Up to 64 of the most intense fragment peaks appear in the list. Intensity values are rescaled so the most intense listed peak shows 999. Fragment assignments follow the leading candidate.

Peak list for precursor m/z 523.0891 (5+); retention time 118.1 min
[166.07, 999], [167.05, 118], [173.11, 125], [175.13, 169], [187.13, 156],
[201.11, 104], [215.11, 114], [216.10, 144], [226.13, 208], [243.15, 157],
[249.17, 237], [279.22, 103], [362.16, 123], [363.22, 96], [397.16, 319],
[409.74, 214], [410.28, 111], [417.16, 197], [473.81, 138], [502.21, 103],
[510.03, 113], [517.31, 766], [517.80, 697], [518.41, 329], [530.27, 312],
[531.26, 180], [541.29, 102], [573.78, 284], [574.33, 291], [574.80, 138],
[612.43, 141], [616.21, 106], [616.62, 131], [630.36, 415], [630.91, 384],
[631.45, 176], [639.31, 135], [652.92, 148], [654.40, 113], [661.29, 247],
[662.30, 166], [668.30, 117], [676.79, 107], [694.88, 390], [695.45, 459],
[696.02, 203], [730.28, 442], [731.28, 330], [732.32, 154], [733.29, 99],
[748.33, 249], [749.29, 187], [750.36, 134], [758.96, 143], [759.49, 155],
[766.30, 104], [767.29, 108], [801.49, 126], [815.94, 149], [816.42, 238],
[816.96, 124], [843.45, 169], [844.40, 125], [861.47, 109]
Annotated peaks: y1 at 175.13 | y2(2+) at 166.07 | y8(2+) at 517.31 | y10(2+) at 630.36 | y11(2+) at 694.88 | y12(2+) at 758.96 | y13(2+) at 815.94 | b3 at 397.16 | b5 at 639.31 | b6 at 767.29 | b10(2+) at 612.43 | b11(2+) at 676.79 | y4-NH3 at 541.29 | y5-NH3 at 654.40 | y6-NH3 at 801.49
Match: MQHLEQTLNKELISQFLLNRR (very strong, 99%)
Molecular formula: C114H191N35O33S
Mass error: +1.0 ppm
Share of listed intensity explained: 30%
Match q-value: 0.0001
Species: Mus musculus

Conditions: The specimen is from Mus musculus. Protein cleavage by trypsin. The fragment scans are low resolution (about ±0.5 m/z).